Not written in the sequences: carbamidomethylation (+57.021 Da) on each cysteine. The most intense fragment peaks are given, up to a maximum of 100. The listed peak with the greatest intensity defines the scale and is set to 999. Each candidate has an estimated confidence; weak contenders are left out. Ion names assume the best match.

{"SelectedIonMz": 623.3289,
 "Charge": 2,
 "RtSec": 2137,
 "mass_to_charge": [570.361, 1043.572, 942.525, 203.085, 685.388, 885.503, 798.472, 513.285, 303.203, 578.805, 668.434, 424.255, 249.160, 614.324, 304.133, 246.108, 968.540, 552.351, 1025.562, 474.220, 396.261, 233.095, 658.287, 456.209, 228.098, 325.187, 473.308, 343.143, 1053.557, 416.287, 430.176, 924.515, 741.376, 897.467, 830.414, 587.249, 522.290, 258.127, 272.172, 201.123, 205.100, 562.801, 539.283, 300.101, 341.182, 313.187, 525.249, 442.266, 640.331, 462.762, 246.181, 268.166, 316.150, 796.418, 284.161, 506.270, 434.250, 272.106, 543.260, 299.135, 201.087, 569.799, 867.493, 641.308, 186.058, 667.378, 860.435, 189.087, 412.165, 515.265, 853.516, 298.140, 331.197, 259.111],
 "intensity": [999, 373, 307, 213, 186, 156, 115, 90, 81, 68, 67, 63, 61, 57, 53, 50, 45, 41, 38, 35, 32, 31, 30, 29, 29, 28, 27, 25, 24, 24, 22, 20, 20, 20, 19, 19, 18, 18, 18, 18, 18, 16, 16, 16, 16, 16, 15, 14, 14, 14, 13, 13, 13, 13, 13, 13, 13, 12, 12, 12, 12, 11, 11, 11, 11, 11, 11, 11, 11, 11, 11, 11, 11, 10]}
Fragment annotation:
- y2 +VK, 246.181
- y3 +G, 303.203
- y4 +L, 416.287
- y5 +G, 473.308
- y6 +P, 570.361
- y7 +D, 685.388
- y8 +L, 798.472
- y9 +S, 885.503
- y10 +G, 942.525
- y11 +T, 1043.572
- y11++, 522.290
- b2 +AM, 203.085
- b3 +T, 304.133
- y7-H2O, 667.378
- y9-H2O, 867.493
- y9-H2O++, 434.250
- y10-H2O, 924.515
- y10-H2O++, 462.762
- y11-H2O, 1025.562
- y11-H2O++, 513.285
- y12-H2O++, 578.805
- b4-H2O, 343.143
- b5-H2O, 430.176
- b6-H2O, 543.260
- b7-H2O, 658.287
- parent-H2O++, 614.324
- int. SL, 201.123
- int. MT-CO, 205.100
- int. TGS-H2O, 228.098
- int. MT, 233.095
- int. TGS, 246.108
- int. PGL, 268.166
- int. SLD-H2O, 298.140
- int. SLD, 316.150
- int. PGLG, 325.187
- int. PGLGV, 424.255
Call: AMTGSLDPGLGVK (prob. 99%)
PTMs: none; Molecular formula: C53H92N14O18S; Monoisotopic mass: 1244.6435 Da; Matched intensity: 81%; Protein match: Aminopeptidase-like protein (CTHT_0065300, G0SG74); Location: 489-501; Organism: Chaetomium thermophilum; Neutral mass: 1244.643 Da; Residues whose order the peaks leave open: A1-M2, V12-K13

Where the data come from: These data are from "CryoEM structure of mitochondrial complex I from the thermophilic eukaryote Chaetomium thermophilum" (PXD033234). Organism of origin: Thermochaetoides thermophila. Protein digestion was performed with trypsin. How were the spectra acquired? On Orbitrap Fusion Lumos, using HCD.